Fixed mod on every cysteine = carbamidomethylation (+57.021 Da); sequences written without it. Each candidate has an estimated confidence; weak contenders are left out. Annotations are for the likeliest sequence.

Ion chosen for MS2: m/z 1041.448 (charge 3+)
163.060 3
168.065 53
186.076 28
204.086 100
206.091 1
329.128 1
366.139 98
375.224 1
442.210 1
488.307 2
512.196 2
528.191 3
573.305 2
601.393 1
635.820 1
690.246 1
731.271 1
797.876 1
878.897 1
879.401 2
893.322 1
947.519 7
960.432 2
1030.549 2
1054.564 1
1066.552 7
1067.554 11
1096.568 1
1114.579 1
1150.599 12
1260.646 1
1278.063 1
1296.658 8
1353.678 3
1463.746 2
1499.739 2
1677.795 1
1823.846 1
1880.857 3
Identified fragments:
y3: 375.22
y4: 488.31
y5: 601.39
b5: 573.31
b3-H2O: 329.13
b4-H2O: 442.21
oxonium HexNAc-2H2O: 168.07
oxonium HexNAc-H2O: 186.08
oxonium HexNAc: 204.09
oxonium HexHexNAc: 366.14
oxonium HexHexNAcFuc: 512.20
oxonium Hex2HexNAc: 528.19
Y0: 947.52
Y1: 1150.60
Y1+Fuc: 1296.66
Y2: 1353.68
Y2+Fuc: 1499.74
Y4: 1677.80
Likeliest peptide: N(+2174.80)MTLLVEK [0.90]
Chemical formula: C125H212N16O72S; Calculated monoisotopic mass: 3121.3140 Da; Share of listed intensity explained: 88%

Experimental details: Digested with trypsin. Fragmentation technique: HCD.